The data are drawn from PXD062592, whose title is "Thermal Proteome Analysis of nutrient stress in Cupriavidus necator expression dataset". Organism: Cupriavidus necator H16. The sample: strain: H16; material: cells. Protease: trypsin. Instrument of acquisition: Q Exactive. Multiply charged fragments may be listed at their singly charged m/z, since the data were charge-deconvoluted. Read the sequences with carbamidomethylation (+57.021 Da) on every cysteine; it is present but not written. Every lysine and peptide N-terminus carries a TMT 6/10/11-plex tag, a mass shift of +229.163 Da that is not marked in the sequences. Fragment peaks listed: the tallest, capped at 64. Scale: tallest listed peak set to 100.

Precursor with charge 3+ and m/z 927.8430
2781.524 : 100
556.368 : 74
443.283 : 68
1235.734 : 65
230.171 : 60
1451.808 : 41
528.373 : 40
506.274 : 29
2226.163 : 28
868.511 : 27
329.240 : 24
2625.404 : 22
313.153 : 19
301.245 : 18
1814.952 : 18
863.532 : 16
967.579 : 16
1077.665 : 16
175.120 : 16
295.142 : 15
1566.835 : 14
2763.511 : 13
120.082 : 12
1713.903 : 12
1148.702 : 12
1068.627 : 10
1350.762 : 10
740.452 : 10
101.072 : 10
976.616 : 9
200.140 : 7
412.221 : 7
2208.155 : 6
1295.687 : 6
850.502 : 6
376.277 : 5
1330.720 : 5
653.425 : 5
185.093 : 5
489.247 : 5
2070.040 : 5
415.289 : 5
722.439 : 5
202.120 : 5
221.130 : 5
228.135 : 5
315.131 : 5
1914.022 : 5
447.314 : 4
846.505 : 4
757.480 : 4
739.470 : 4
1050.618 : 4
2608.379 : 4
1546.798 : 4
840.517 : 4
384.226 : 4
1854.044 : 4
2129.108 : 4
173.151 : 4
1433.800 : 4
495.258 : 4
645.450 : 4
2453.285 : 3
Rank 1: VNIPSQVTFDTDSATIKPSFR [0.99]
Chemical formula: C119[13C]8H203N29[15N]2O38
Matched intensity: 90%
Bonds covered: 18 of 20
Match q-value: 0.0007
From protein: OmpA family protein (H16_A2944, Q0K7K1)
Protein's organism: Cupriavidus necator
Neutral mass: 2780.507 Da
Stretches of unproven order: P18-F20
Peaks accounted for: 101.072 is imm. Q; 120.082 is imm. F; 175.120 is y(1); 185.093 is internal-PS; 200.140 is internal-NI-CO; 228.135 is internal-NI; 230.171 is tag ion; 295.142 is internal-PSQ-H2O; 301.245 is a(1); 313.153 is internal-PSQ; 329.240 is b(1); 412.221 is internal-NIPS; 415.289 is a(2); 443.283 is b(2); 489.247 is y(4)-NH3; 506.274 is y(4); 528.373 is a(3); 556.368 is b(3); 653.425 is b(4); 722.439 is b(5)-H2O; 740.452 is b(5); 840.517 is a(6); 846.505 is y(5)-NH3; 850.502 is b(6)-H2O; 863.532 is y(5); 868.511 is b(6); 967.579 is b(7); 976.616 is y(6); 1050.618 is b(8)-H2O; 1068.627 is b(8); 1077.665 is y(7); 1148.702 is y(8); 1235.734 is y(9); 1295.687 is b(20)-NH3^2+; 1330.720 is b(10); 1350.762 is y(10); 1433.800 is y(11)-H2O; 1451.808 is y(11); 1546.798 is b(12); 1566.835 is y(12); 1713.903 is y(13); 1814.952 is y(14); 1914.022 is y(15); 2129.108 is y(17); 2208.155 is y(18)-H2O; 2226.163 is y(18); 2453.285 is y(20); 2781.524 is precursor